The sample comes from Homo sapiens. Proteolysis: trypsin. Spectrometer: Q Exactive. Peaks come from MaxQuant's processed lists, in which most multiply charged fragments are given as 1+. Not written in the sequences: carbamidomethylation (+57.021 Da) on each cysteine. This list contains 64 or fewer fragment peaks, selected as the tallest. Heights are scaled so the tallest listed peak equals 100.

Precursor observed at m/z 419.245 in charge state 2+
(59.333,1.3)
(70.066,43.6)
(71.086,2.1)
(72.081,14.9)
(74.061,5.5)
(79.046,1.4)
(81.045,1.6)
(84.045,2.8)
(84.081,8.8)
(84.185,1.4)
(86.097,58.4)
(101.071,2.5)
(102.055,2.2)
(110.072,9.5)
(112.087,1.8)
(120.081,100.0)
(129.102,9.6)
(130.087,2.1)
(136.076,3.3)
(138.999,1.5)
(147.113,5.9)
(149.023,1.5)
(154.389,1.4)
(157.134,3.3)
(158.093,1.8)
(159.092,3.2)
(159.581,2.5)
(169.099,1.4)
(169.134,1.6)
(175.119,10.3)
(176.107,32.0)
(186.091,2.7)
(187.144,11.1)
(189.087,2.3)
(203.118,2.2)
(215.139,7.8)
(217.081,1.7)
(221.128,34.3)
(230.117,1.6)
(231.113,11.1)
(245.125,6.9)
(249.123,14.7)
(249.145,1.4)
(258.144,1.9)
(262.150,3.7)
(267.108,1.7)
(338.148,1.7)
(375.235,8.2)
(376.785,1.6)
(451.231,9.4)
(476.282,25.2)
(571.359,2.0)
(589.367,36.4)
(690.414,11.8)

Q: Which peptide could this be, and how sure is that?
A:
1) FTLTISR, almost certain, 99%

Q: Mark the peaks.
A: 120.081 [immonium F] | 86.097 [immonium L/I] | 589.367 [y(5)] | 221.128 [a(2)] | 476.282 [y(4)] | 249.123 [b(2)] | 690.414 [y(6)] | 231.113 [b(2)-H2O] | 187.144 [internal TL-CO] | 175.119 [y(1)] | 375.235 [y(3)] | 215.139 [internal TL] | 245.125 [y(2)-NH3] | 74.061 [immonium T] | 262.150 [y(2)] | 571.359 [y(5)-H2O] | 112.087 [immonium R-NH3] | 158.093 [y(1)-NH3]

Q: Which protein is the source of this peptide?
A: Immunoglobulin kappa variable 3D-20 (IGKV3D-20, A0A0C4DH25), residues 92 to 98; the same sequence is also encoded elsewhere (other genes: 1).

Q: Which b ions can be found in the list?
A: b2.

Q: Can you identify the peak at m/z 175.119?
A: m/z 175.119 = y(1); the last residue (R), charge 1+.